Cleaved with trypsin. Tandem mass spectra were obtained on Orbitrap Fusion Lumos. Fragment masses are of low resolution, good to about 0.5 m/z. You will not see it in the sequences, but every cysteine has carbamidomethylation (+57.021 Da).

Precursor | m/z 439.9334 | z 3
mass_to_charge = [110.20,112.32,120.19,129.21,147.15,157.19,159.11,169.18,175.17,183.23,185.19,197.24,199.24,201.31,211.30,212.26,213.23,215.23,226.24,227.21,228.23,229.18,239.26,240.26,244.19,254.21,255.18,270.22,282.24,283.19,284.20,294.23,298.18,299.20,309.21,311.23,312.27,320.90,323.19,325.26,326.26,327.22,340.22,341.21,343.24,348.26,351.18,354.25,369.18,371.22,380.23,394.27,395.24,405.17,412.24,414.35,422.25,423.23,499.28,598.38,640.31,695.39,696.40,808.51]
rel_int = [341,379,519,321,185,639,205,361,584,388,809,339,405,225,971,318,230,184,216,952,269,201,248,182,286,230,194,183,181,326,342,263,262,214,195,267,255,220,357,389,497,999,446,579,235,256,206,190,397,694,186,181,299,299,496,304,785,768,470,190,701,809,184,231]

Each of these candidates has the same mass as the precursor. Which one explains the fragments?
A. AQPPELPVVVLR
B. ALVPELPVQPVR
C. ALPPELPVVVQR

ALVPELPVQPVR, choice B. Count of matched b and y ions: 2 for A, 11 for B and 4 for C.

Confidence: very strong, 99%
Peak labels: 185.19 = b2, 695.39 = y6, 371.22 = y3, 157.19 = a2 or y1-H2O, 175.17 = y1, 499.28 = y4, 284.20 = b3, 348.26 = y6^2, 808.51 = y7, 598.38 = y5, 354.25 = y3-NH3, 696.40 = y6 iso1